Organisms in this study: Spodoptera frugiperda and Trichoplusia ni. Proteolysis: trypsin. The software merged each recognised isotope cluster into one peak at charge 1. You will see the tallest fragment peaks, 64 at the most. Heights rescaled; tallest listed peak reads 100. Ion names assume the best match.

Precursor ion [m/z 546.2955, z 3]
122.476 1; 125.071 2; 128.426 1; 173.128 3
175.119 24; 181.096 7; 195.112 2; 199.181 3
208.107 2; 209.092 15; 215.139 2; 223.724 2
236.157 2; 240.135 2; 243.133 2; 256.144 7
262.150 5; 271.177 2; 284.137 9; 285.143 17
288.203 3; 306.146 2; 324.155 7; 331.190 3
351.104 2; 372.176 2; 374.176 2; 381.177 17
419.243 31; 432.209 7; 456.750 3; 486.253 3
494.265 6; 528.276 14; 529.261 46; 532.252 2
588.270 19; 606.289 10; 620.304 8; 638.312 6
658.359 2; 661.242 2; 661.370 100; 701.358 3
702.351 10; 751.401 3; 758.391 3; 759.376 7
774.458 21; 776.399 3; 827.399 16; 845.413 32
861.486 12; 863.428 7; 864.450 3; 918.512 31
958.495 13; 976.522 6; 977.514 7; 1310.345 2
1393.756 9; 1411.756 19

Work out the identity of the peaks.
y1 at 175.119 | y2 at 288.203 | y3 at 419.243 | y5 at 661.370 | y5 2+ at 331.190 | y6 at 774.458 | y7 at 861.486 | y8 at 918.512 | y13 at 1411.756 | b6 at 606.289 | b8 at 776.399 | b9 at 863.428 | b10 at 976.522 | y2-NH3 at 271.177 | y13-H2O at 1393.756 | b2-H2O at 208.107 | b2-NH3 at 209.092 | b3-NH3 at 306.146 | b6-H2O at 588.270 | b7-H2O at 701.358 | b7-NH3 at 702.351 | b8-H2O at 758.391 | b8-NH3 at 759.376 | b9-H2O at 845.413 | b10-H2O at 958.495 | internal PP at 195.112 | internal IE-CO at 215.139 | internal IE at 243.133 | internal PPE at 324.155 | internal IEM at 374.176 | internal PPEG at 381.177 | internal PPEGL at 494.265

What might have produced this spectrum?
1) QPPPEGLGSLIEMLR 99%

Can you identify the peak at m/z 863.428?
The ion at m/z 863.428 is b9, corresponding to the first 9 residues (QPPPEGLGS), charge 1+.